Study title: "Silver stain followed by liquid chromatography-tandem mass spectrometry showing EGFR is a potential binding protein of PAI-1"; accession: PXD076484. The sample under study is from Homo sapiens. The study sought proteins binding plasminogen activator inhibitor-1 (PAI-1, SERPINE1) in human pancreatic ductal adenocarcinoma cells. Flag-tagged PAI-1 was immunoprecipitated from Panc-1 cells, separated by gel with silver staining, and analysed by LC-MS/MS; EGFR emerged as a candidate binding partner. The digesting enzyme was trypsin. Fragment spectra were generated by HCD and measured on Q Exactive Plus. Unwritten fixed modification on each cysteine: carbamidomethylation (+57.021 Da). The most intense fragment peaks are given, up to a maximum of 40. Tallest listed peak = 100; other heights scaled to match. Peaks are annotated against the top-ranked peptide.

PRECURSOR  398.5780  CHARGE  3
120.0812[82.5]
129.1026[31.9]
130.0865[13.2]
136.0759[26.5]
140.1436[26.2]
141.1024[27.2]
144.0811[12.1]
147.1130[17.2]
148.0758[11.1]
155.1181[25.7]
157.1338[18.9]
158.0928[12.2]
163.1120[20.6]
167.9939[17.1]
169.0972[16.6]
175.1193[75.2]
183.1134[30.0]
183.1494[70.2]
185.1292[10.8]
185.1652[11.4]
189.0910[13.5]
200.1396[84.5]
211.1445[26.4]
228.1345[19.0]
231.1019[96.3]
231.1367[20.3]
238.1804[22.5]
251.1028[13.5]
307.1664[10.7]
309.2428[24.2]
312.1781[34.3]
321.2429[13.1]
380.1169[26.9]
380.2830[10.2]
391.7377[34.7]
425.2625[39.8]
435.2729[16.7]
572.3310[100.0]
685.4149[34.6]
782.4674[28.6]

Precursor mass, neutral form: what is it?
Multiplying (m/z − 1.00728) by 3 gives a neutral mass of 1192.712 Da.

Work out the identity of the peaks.
- 572.3310: y4
- 200.1396: a2
- 120.0812: Imm-F
- 175.1193: y1
- 183.1494: internal PI-CO
- 425.2625: y3
- 391.7377: y6++
- 685.4149: y5
- 312.1781: y2
- 782.4674: y6
- 141.1024: internal AP-CO
- 211.1445: internal PI
- 228.1345: b2
- 157.1338: internal IA-CO
- 169.0972: internal AP
- 158.0928: y1-NH3
- 185.1292: internal IA

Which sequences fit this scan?
NLIAPIFLHR, 0.99